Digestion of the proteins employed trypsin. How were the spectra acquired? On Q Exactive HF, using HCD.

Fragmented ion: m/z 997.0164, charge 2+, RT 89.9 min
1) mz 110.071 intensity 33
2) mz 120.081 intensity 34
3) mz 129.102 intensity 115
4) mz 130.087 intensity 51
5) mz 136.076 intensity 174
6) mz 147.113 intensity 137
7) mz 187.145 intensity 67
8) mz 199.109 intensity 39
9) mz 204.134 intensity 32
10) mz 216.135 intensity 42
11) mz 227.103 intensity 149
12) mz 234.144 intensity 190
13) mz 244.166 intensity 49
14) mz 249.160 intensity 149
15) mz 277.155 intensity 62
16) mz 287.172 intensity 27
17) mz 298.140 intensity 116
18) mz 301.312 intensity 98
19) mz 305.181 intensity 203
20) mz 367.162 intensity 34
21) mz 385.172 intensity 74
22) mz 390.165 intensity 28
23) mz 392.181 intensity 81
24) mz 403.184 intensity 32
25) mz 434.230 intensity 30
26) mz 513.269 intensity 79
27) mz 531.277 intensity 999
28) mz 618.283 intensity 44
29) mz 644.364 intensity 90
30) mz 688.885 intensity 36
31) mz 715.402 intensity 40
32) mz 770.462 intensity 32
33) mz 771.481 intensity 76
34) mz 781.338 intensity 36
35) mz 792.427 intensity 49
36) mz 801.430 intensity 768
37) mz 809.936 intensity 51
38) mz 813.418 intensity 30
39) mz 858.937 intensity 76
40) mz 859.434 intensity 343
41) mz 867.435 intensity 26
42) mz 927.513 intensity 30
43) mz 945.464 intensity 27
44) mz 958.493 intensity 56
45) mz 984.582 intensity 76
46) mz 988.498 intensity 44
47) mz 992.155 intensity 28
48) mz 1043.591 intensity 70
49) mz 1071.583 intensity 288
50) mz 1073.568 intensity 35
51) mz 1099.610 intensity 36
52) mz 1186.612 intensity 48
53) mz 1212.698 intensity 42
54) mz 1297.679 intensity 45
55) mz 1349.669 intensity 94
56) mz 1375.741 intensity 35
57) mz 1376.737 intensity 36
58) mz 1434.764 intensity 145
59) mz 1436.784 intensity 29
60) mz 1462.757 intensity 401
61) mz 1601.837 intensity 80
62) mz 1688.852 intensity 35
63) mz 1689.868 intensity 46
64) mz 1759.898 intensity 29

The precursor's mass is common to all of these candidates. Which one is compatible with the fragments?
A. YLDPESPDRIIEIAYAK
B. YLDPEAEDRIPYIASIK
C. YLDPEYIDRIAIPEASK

(C)
Matched b and y ions by option: 8 for A, 9 for B and 22 for C.

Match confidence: 99%
Fragment assignments:
129.102: y(1)-H2O
130.087: y(1)-NH3
136.076: immonium Y
147.113: y(1)
199.109: int. PE-CO
216.135: y(2)-H2O
227.103: int. PE
234.144: y(2)
249.160: a(2)
277.155: b(2)
287.172: y(3)-H2O
298.140: int. PEA
305.181: y(3)
385.172: int. PEAS
390.165: int. PEY
392.181: b(3)
434.230: y(4)
513.269: y(5)-H2O
531.277: y(5)
618.283: b(5)
644.364: y(6)
715.402: y(7)
781.338: b(6)
792.427: y(14)-H2O^2
801.430: y(14)^2
858.937: y(15)^2
984.582: y(9)
988.498: precursor-NH3^2
1099.610: y(10)
1212.698: y(11)
1349.669: b(11)
1375.741: y(12)
1376.737: y(12)+i
1434.764: a(12)
1462.757: b(12)
1601.837: y(14)
1688.852: b(14)
1689.868: b(14)+i
1759.898: b(15)